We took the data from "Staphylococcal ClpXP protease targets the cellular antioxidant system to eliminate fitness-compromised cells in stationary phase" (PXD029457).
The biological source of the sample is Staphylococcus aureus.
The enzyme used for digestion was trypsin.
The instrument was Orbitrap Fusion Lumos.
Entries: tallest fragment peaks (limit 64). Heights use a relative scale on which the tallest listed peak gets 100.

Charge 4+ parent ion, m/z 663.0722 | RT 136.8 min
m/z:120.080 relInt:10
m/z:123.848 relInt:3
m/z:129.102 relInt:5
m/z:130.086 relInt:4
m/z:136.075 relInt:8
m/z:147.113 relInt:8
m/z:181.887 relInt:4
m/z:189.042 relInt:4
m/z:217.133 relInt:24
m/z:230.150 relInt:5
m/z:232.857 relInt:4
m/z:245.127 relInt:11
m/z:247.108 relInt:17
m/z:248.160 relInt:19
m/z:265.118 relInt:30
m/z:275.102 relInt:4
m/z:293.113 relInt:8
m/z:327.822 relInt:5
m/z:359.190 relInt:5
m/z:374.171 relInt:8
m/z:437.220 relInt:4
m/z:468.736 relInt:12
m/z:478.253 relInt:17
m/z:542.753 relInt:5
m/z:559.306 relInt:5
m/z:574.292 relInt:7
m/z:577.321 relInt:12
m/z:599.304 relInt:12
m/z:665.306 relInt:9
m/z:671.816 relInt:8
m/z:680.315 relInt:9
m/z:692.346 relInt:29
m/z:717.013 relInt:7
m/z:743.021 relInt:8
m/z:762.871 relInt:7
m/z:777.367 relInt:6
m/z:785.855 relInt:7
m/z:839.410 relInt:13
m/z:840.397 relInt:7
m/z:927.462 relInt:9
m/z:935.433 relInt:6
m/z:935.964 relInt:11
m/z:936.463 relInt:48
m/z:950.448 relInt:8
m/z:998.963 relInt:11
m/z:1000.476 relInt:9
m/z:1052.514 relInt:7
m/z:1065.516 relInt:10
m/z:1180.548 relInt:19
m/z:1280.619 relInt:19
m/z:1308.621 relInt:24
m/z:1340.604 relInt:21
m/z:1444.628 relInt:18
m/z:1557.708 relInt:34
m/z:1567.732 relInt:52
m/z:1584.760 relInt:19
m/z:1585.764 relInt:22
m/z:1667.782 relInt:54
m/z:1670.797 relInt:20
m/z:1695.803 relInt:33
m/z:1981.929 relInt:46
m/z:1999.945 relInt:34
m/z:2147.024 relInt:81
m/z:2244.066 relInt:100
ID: EYLPFESLILDLNQPFDVTETK plus a calcium ion in place of two protons (+37.947 Da), site not determined 90%
From protein: Small ribosomal subunit protein uS9 (rpsI, P66645)
Location: 37-58
Species: Staphylococcus aureus
Marked peaks: y19 2244.066; y18 2147.024; b13-H2O 1567.732; y8 936.463; y17-H2O 1981.929; y17 1999.945; y13 1557.708; b14-H2O 1695.803; a2 265.118; y6 692.346; int(PF-CO) 217.133; b13 1585.764; b11-H2O 1340.604; y14 1670.797; y2 248.160; y12 1444.628; y4 478.253; y7 839.410; y8 2+ 468.736; y5 577.321; int(PF) 245.127; y16 2+ 935.964; immonium F 120.080; y18-NH3 2+ 1065.516; y17 2+ 1000.476; immonium Y 136.075; int(PFE) 374.171; y1 147.113; b2 293.113; y3-H2O 359.190; y5-H2O 559.306; y1-H2O 129.102; y2-H2O 230.150; b2-H2O 275.102; y1-NH3 130.086